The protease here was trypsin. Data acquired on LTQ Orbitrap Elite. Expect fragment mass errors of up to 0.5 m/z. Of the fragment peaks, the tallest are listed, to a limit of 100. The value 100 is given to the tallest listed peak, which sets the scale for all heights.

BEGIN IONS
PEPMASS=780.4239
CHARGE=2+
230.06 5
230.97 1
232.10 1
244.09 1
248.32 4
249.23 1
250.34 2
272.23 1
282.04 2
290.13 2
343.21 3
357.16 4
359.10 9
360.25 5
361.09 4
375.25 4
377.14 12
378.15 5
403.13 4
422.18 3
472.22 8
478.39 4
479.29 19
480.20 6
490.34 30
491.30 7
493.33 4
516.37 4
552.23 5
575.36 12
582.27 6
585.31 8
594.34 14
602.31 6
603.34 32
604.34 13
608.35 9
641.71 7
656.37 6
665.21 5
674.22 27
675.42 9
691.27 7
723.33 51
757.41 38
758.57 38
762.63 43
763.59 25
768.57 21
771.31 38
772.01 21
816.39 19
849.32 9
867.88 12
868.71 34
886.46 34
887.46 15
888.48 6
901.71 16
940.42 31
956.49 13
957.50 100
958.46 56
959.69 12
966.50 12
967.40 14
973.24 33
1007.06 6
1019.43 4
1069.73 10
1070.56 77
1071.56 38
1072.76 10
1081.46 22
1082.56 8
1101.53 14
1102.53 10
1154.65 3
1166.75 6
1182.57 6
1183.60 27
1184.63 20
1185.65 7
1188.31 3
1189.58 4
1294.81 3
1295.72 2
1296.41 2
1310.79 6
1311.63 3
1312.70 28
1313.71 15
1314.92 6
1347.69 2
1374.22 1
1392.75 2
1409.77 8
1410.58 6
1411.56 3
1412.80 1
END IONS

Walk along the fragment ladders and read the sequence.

At charge 2+, a precursor m/z of 780.4239 gives a neutral mass of 1558.833 Da.

y series (read from the C-terminus; start 19.018, water plus a proton):
y(n) 479.29: +460.27 = residues not identified by this step
y(n) 594.34: +115.05 = D
y(n) 757.41: +163.07 = Y
y(n) 886.46: +129.05 = E
y(n) 957.50: +71.04 = A
y(n) 1070.56: +113.06 = L/I
y(n) 1183.60: +113.04 = L/I
y(n) 1312.70: +129.10 = E
Last y -> MH+ (whole peptide): 247.14 = a gap that could be C(+57.02) + S

b series (read from the N-terminus; start 1.007, a proton):
b(n) 377.14: +376.13 = residues not identified by this step
b(n) 490.34: +113.20 = L/I
b(n) 603.34: +113.00 = L/I
b(n) 966.50: +363.16 = residues not identified by this step
b(n) 1081.46: +114.96 = D
b(n) 1182.57: +101.11 = T
b(n) 1409.77: +227.20 = a gap that could be A + R, or K/Q + V, or L/I + N
Step from the final b ion to the whole peptide (MH+ - H2O): 132.06 = residues not identified by this step

Partial sequence: [247.14]ELLAEYDT[227.20][132.06]. L is written for L/I.

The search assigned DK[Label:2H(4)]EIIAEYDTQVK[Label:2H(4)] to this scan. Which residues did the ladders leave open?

247.14 Da is DK[Label:2H(4)], whose residues add up to 247.147.
227.20 Da is QV, whose residues add up to 227.127.
132.06 Da is K[Label:2H(4)], whose residues add up to 132.120.
Peptide mass: 1558.833 Da (calculated).

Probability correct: 0.99
Labelled peaks: 230.06 b2-H2O+ | 359.10 b3-H2O+ | 377.14 b3+ | 472.22 b4-H2O+ | 479.29 y4+ | 480.20 y4+ 13C | 490.34 b4+ | 491.30 b4+ 13C | 575.36 a5+ | 585.31 b5-H2O+ | 594.34 y5+ | 603.34 b5+ | 604.34 b5+ 13C | 656.37 b6-H2O+ | 723.33 y12++ | 757.41 y6+ | 771.31 prec-H2O++ | 886.46 y7+ | 887.46 y7+ 13C | 940.42 y8-NH3+ | 957.50 y8+ | 958.46 y8+ 13C | 966.50 b8+ | 1070.56 y9+ | 1071.56 y9+ 13C | 1081.46 b9+ | 1082.56 b9+ 13C | 1154.65 a10+ | 1182.57 b10+ | 1183.60 y10+ | 1184.63 y10+ 13C | 1294.81 y11-H2O+ | 1312.70 y11+ | 1313.71 y11+ 13C | 1409.77 b12+ | 1410.58 b12+ 13C